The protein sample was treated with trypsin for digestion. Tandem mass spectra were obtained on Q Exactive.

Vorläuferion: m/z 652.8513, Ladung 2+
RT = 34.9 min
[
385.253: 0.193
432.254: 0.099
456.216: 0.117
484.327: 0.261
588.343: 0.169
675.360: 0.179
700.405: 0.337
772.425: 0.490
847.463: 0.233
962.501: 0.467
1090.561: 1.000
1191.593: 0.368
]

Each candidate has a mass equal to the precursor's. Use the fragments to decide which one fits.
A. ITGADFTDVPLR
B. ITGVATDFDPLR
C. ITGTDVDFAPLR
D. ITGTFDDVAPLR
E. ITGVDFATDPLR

A, that is, ITGADFTDVPLR.

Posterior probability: 99%
Fragment assignments: 385.253 = y3, 484.327 = y4, 700.405 = y6, 847.463 = y7, 962.501 = y8, 1090.561 = y10, 1191.593 = y11